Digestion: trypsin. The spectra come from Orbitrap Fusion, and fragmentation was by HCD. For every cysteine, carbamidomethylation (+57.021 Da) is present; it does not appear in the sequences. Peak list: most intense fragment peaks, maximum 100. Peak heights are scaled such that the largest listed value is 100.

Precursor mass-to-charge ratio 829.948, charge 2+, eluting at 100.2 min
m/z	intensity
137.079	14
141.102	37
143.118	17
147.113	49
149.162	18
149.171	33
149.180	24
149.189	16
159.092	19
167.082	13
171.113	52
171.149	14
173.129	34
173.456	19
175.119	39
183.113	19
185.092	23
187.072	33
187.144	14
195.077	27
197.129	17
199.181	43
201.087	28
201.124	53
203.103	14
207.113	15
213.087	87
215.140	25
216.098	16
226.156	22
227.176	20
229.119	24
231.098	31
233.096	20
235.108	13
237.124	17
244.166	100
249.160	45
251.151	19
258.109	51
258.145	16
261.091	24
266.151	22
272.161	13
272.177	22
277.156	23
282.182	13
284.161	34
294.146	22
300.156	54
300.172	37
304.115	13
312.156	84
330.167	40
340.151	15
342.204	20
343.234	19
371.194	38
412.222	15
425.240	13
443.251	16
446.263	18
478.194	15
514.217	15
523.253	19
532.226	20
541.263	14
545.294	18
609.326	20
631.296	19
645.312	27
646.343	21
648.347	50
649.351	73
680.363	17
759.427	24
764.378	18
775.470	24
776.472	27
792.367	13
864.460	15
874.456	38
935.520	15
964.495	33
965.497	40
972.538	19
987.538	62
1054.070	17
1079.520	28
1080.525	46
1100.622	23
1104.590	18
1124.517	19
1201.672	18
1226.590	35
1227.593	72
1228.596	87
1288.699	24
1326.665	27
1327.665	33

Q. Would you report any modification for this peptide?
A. No modifications to list.

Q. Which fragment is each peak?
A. 147.113 y1 +K, 244.166 y2 +P, 343.234 y3 +V, 545.294 y5 +SD, 646.343 y6 +T, 759.427 y7 +L, 874.456 y8 +D, 987.538 y9 +I, 1100.622 y10 +I, 1201.672 y11 +T, 1288.699 y12 +S, 171.113 b2 +LG, 300.156 b3 +E, 371.194 b4 +A, 226.156 y2-H2O, 541.263 b6-H2O, 143.118 a2, 272.161 a3, 258.109 internal GEA, 304.115 internal TSD, 312.156 internal DVP, 330.167 internal DLT, 342.204 internal IID, 443.251 internal TIID

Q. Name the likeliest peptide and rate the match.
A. LGEASTIIDLTSDVPK (0.99)

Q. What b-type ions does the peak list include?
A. b2, b3 and b4.

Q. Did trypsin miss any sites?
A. There are none.

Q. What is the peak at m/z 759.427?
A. m/z 759.427 = y7; the last 7 residues (LTSDVPK), charge 1+.

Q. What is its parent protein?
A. L-threonylcarbamoyladenylate synthase (sua, D5RDG0), residues 182 to 197.